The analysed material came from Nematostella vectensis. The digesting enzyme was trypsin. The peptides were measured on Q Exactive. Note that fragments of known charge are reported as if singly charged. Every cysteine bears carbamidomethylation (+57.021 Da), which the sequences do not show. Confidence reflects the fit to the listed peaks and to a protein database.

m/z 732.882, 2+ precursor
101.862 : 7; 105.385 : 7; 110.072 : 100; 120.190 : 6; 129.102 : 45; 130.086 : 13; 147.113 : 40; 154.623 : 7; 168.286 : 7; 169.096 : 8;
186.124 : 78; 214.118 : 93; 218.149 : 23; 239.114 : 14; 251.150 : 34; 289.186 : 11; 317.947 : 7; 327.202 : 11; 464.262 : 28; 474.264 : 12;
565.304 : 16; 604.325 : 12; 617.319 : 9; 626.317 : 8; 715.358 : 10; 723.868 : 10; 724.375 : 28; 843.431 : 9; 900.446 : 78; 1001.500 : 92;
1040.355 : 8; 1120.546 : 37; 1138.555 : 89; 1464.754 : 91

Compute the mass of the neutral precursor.
A neutral mass of 1463.749 Da follows from (m/z − 1.00728) × 2.

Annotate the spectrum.
147.11 = y1 | 218.15 = y2 | 289.19 = y3 | 474.26 = y5 | 843.43 = y9 | 900.45 = y10 | 1001.50 = y11 | 1138.56 = y12 | 626.32 = y13++ | 214.12 = b2 | 327.20 = b3 | 464.26 = b4 | 565.30 = b5 | 129.10 = y1-H2O | 130.09 = y1-NH3 | 1120.55 = y12-H2O | 617.32 = y13-H2O++ | 604.33 = b6-H2O | 186.12 = a2 | 723.87 = p-H2O++ | 724.38 = p-NH3++ | 1464.75 = p | 239.11 = HT internal | 251.15 = IH internal | 110.07 = H immonium

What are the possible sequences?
{"NVIHTGPNGTGQAAK": 0.99}